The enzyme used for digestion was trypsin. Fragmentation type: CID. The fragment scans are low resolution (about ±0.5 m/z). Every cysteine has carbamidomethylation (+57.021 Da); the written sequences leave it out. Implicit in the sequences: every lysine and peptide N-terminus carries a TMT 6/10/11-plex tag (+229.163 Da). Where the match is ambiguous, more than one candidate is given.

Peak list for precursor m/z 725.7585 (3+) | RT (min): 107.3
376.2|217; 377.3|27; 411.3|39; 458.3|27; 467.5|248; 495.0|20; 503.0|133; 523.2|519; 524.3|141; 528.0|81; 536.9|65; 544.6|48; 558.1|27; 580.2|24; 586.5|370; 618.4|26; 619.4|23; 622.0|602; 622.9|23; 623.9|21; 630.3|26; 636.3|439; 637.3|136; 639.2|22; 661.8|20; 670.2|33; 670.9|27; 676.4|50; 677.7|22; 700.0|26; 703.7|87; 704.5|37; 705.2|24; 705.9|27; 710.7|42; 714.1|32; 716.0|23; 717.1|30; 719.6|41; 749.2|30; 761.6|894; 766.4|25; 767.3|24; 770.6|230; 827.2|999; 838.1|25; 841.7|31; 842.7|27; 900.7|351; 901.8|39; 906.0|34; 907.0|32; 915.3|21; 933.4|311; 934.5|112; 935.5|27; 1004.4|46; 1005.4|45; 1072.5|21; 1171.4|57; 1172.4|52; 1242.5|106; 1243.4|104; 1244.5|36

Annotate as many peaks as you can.
m/z 827.2: b(13) 2+
m/z 761.6: b(12)-H2O 2+
m/z 622.0: b(9) 2+
m/z 523.2: y(2)
m/z 636.3: y(3)
m/z 586.5: b(8) 2+
m/z 900.7: b(14) 2+
m/z 933.4: y(6)
m/z 467.5: y(6) 2+
m/z 770.6: b(12) 2+ or y(12)-H2O 2+
m/z 376.2: y(1)
m/z 524.3: y(2) M+1
m/z 637.3: y(3) M+1
m/z 503.0: y(7) 2+
m/z 934.5: y(6) M+1
m/z 1242.5: b(9)
m/z 528.0: b(7)-H2O 2+ or b(7)-NH3 2+
m/z 1171.4: b(8)
m/z 1172.4: b(8) M+1
m/z 1004.4: y(7)
m/z 749.2: y(4)
m/z 377.3: y(1) M+1
m/z 838.1: b(5)
m/z 1072.5: b(7)

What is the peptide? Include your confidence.
LFQGYSFVAPSILFK
Conf.: 0.99

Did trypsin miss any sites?
Zero missed sites.

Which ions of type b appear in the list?
b5, b7, b8, b9, b13 and b14.

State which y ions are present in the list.
y1, y2, y3, y4, y6 and y7.